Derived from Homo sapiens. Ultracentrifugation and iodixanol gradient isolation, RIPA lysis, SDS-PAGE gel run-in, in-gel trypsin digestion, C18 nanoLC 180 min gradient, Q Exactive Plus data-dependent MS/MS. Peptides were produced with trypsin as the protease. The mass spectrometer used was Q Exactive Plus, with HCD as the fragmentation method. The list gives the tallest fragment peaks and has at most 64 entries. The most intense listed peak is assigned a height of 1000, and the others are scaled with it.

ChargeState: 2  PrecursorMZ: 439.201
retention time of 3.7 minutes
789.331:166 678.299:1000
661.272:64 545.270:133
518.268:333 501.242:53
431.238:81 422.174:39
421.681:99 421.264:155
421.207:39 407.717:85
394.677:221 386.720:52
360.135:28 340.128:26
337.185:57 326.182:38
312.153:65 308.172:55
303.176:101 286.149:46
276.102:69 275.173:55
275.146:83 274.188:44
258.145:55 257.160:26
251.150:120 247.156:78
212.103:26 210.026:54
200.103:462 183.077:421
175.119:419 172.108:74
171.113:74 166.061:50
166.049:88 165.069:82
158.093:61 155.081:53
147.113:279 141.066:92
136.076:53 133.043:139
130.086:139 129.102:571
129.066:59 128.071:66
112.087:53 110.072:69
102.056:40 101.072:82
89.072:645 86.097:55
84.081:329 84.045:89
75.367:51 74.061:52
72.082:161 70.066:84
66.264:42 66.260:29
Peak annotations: y5 = 678.299, b2 = 200.103, b2-NH3 = 183.077, y1 = 175.119, y4 = 518.268, y6-H2O 2+ = 394.677, y6-NH3 = 789.331, immonium C(cam) = 133.043, y2 = 303.176, immonium Q-NH3 = 84.045, immonium Q = 101.072, y3 = 431.238, a2 = 172.108, y5-NH3 = 661.272, y1-NH3 = 158.093, immonium R-NH3 = 112.087, y4-NH3 = 501.242, y2-NH3 = 286.149, b3 = 360.135
Plausible peptides: {"AQC(cam)SQQR": "98%"}
Mods: carbamidomethylation on C3; Explained intensity: 46%; Bond coverage: 5 of 6; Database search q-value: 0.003; Protein: Agrin (AGRN, O00468); Location: 226-232; Protein's organism: Homo sapiens; Precursor neutral mass: 876.387 Da; Stretches of unproven order: A1-Q2